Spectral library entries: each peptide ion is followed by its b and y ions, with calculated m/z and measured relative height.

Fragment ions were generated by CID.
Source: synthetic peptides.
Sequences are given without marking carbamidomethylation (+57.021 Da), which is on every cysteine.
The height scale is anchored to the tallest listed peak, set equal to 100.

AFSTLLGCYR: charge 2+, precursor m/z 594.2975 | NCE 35
<pre>
175.1190: 1 y1
219.1128: 4 b2
306.1448: 3 b3
338.1823: 6 y2
407.1925: 1 b4
485.2448: 10 y8²⁺
498.2129: 12 y3
520.2766: 26 b5
555.2344: 100 y4
558.7789: 3 y9²⁺
633.3607: 38 b6
668.3185: 71 y5
690.3821: 6 b7
781.4025: 10 y6
850.4128: 3 b8
882.4502: 7 y7
969.4822: 15 y8
1013.4761: 3 b9
</pre>

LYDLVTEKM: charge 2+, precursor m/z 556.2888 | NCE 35
<pre>
277.1547: 21 b2
278.1533: 12 y2
360.7017: 3 y6²⁺
392.1816: 30 b3
407.1959: 6 y3
481.7633: 5 b8²⁺
499.7468: 2 y8²⁺
505.2657: 14 b4
508.2436: 49 y4
604.3341: 39 b5
607.3120: 31 y5
705.3818: 5 b6
720.3961: 34 y6
834.4244: 32 b7
835.4230: 100 y7
962.5193: 24 b8
998.4863: 8 y8
</pre>

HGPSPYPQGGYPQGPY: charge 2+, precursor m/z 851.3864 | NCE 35
<pre>
279.1339: 8 y2
336.1554: 8 y3
379.1725: 2 b4
464.2140: 1 y4
561.2667: 65 y5
571.2567: 2 b11²⁺
639.2885: 28 b6
683.8124: 2 b13²⁺
712.3231: 8 b14²⁺
724.3301: 7 y6
736.3413: 3 b7
760.8495: 17 b15²⁺
781.3515: 2 y7
838.3730: 4 y8
864.3999: 7 b8
921.4213: 4 b9
966.4316: 2 y9
978.4428: 4 b10
1063.4844: 30 y10
1141.5061: 100 b11
1238.5588: 2 b12
1323.6005: 5 y12
1366.6174: 23 b13
1423.6389: 20 b14
</pre>

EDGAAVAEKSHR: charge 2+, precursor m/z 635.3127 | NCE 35
<pre>
302.0983: 2 b3
312.1779: 5 y2
364.1959: 3 y6²⁺
373.1354: 2 b4
399.2099: 22 y3
413.7301: 7 y7²⁺
444.1725: 5 b5
449.2487: 11 y8²⁺
484.7672: 5 y9²⁺
513.2780: 100 y10²⁺
527.3049: 21 y4
543.2409: 6 b6
548.2569: 1 b11²⁺
570.7914: 15 y11²⁺
614.2780: 5 b7
656.3475: 19 y5
727.3846: 67 y6
743.3206: 5 b8
826.4530: 28 y7
871.4156: 3 b9
897.4901: 17 y8
958.4476: 3 b10
1025.5487: 1 y10
1095.5065: 9 b11
</pre>

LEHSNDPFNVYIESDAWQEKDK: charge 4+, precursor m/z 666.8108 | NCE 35
<pre>
348.6510: 4 b6²⁺
397.1774: 2 b7²⁺
450.2175: 1 y11³⁺
452.7298: 1 y7²⁺
470.7116: 16 b8²⁺
504.5719: 6 y12³⁺
510.2433: 3 y8²⁺
519.2773: 10 y4
527.7331: 14 b9²⁺
537.5947: 4 y13³⁺
553.7593: 6 y9²⁺
575.6091: 5 y14³⁺
577.2673: 26 b10²⁺
581.2678: 2 b5
618.2806: 15 y10²⁺
624.6318: 2 y15³⁺
647.3359: 4 y5
656.9828: 17 y16³⁺
658.7990: 5 b11²⁺
674.8226: 21 y11²⁺
696.2947: 10 b6
715.3409: 1 b12²⁺
733.3394: 2 y18³⁺
756.3542: 100 y12²⁺
779.8622: 2 b13²⁺
793.3475: 5 b7
801.7011: 1 b20³⁺
805.8885: 29 y13²⁺
808.0364: 2 y20³⁺
833.4152: 3 y6
862.9099: 63 y14²⁺
936.4442: 5 y15²⁺
940.4159: 5 b8
984.9705: 5 y16²⁺
1054.4589: 4 b9
1106.5112: 1 y9
1153.5272: 2 b10
</pre>

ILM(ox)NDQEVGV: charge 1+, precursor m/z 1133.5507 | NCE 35
<pre>
488.2537: 2 b4
603.2807: 5 b5
731.3392: 7 b6
760.3472: 3 y7
860.3818: 25 b7
907.3826: 10 y8
959.4503: 100 b8
1016.4717: 19 b9
</pre>

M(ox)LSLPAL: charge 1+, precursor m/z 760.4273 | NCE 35
<pre>
261.1267: 58 b2
300.1918: 87 y3
348.1588: 34 b3
413.2758: 34 y4
461.2428: 100 b4
500.3079: 18 y5
558.2956: 11 b5
629.3327: 79 b6
</pre>

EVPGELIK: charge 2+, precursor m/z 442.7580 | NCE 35
<pre>
229.1183: 9 b2
328.7025: 100 y6²⁺
373.2809: 3 y3
559.3450: 1 y5
656.3978: 32 y6
</pre>

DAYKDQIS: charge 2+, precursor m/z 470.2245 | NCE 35
<pre>
187.0713: 18 b2
219.1339: 5 y2
347.1925: 1 y3
350.1347: 10 b3
361.1612: 7 b6²⁺
377.1925: 9 y6²⁺
412.7111: 2 y7²⁺
417.7032: 100 b7²⁺
462.2195: 28 y4
478.2296: 1 b4
590.3144: 22 y5
593.2566: 1 b5
721.3151: 61 b6
753.3777: 47 y6
834.3992: 49 b7
</pre>

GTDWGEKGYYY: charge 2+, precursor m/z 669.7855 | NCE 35
<pre>
274.1034: 5 b3
345.1445: 53 y2
347.1658: 2 y5²⁺
387.6745: 2 b7²⁺
440.1978: 2 y7²⁺
460.1827: 11 b4
497.7169: 5 b9²⁺
508.2078: 3 y3
517.2042: 4 b5
533.2374: 6 y8²⁺
565.2293: 31 y4
579.2485: 41 b10²⁺
590.7509: 4 y9²⁺
641.2748: 14 y10²⁺
646.2467: 19 b6
693.3243: 13 y5
774.3417: 6 b7
822.3668: 9 y6
831.3632: 5 b8
879.3883: 39 y7
994.4265: 100 b9
1065.4677: 11 y8
1157.4899: 54 b10
1180.4945: 4 y9
</pre>

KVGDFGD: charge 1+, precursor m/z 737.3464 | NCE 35
<pre>
228.1707: 2 b2
285.1921: 11 b3
338.1347: 30 y3
400.2191: 100 b4
453.1616: 4 y4
510.1831: 19 y5
547.2875: 62 b5
604.3090: 39 b6
609.2515: 66 y6
</pre>

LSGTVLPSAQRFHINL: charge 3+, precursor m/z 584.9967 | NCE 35
<pre>
201.1234: 10 b2
359.2289: 5 y3
458.2609: 5 b5
496.2878: 2 y4
543.2961: 2 y9²⁺
571.3450: 5 b6
591.8226: 13 y10²⁺
648.3646: 37 y11²⁺
697.8806: 59 b13²⁺
748.4226: 13 y13²⁺
754.4226: 4 b14²⁺
755.4298: 2 b8
776.9333: 100 y14²⁺
811.4441: 28 b15²⁺
820.4493: 64 y15²⁺
826.4669: 6 b9
</pre>

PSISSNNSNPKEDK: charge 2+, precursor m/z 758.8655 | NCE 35
<pre>
262.1397: 18 y2
298.1761: 9 b3
385.2082: 9 b4
391.1823: 17 y3
472.2402: 3 b5
519.2773: 7 y4
523.2491: 2 y9²⁺
566.7651: 5 y10²⁺
586.2831: 8 b6
610.2811: 19 y11²⁺
616.3301: 100 y5
628.2993: 8 b12²⁺
666.8231: 32 y12²⁺
685.8127: 59 b13²⁺
700.3260: 8 b7
710.3392: 37 y13²⁺
730.3730: 20 y6
787.3581: 6 b8
817.4050: 28 y7
901.4010: 39 b9
931.4479: 27 y8
998.4537: 5 b10
1045.4908: 28 y9
1126.5487: 23 b11
1132.5229: 43 y10
1219.5549: 67 y11
1255.5913: 30 b12
1332.6390: 6 y12
1370.6183: 22 b13
1419.6710: 2 y13
</pre>